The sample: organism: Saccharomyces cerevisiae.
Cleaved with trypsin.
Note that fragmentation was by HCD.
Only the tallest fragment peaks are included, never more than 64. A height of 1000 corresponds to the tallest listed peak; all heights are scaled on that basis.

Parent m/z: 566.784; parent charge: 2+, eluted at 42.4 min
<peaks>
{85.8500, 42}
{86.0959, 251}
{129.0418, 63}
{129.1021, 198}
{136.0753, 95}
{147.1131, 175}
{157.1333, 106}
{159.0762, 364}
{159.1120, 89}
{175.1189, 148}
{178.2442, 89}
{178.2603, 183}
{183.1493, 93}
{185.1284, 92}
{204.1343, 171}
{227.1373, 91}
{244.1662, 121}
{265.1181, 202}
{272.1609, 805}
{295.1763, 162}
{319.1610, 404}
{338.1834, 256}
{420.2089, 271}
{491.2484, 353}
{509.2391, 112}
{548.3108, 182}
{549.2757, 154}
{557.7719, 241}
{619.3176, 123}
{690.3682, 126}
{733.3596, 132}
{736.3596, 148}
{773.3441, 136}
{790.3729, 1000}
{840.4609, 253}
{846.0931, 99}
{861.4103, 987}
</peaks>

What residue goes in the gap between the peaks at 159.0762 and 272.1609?
For a gap of 113.0847, the match is leucine or isoleucine (L/I), with residue mass 113.0841.

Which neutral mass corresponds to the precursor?
Evaluating 2 × (m/z − 1.00728) gives 1131.553 Da.

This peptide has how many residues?
Number of residues: 12.

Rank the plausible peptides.
TGLAGNQATN[+0.9840]GK
Posterior probability: 98%
Other contenders: none in contention

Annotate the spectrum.
y1 147.1131
y2 204.1343
y3 319.1610
y4 420.2089
y5 491.2484
y7 733.3596
y8 790.3729
y9 861.4103
b2 159.0762
b3 272.1609
y1-H2O 129.1021
y8-NH3 773.3441
a3 244.1662
precursor-H2O 2+ 557.7719
int LA-CO 157.1333
int LA 185.1284
imm L/I 86.0959